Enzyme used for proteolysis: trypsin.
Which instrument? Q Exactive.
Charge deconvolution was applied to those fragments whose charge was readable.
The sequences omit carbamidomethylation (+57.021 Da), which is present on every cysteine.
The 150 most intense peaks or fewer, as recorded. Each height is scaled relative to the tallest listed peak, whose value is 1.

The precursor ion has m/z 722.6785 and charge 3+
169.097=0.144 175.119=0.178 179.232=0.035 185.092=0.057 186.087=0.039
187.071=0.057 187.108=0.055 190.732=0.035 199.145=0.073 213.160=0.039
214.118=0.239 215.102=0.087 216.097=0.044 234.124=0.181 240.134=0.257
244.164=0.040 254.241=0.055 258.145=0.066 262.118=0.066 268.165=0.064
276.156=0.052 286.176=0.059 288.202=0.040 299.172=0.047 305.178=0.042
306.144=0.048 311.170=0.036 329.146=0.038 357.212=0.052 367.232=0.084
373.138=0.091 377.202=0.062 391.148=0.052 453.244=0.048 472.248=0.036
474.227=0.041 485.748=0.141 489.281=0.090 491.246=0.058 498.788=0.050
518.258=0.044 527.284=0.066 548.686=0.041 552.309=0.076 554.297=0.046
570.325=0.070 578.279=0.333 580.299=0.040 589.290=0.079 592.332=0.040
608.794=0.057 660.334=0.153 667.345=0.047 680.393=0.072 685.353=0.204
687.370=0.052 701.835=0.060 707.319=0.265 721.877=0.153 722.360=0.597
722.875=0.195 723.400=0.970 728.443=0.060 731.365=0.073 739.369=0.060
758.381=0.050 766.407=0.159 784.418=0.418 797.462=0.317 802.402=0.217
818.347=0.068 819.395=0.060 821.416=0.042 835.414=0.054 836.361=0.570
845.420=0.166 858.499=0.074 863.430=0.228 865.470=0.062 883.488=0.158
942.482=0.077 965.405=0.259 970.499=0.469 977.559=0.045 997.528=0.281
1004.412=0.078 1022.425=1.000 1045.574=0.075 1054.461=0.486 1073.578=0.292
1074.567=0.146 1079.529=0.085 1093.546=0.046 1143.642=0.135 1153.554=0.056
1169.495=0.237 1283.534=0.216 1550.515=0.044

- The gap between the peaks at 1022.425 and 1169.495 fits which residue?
  With a residue mass of 147.068, phenylalanine (F) matches the gap of 147.070.

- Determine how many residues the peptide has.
  19 residues long.

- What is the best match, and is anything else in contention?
  EKVNVDVVNFGEEESNTEK
How sure: 99%

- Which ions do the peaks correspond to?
  187.071: GE internal; 187.108: VD-CO internal; 199.145: VV internal; 214.118: VN internal; 215.102: VD internal; 216.097: NT internal; 234.124: NF-CO internal; 240.134: b2-H2O; 258.145: b2; 262.118: NF internal; 276.156: y2; 329.146: NVD internal; 357.212: b3; 377.202: y3; 453.244: b4-H2O; 491.246: y4; 552.309: b5-H2O; 570.325: b5; 578.279: y5; 667.345: b6-H2O; 685.353: b6; 707.319: y6; 766.407: b7-H2O; 784.418: b7; 818.347: y7-H2O; 836.361: y7; 865.470: b8-H2O; 883.488: b8; 965.405: y8; 997.528: b9; 1004.412: y9-H2O; 1022.425: y9; 1169.495: y10; 1283.534: y11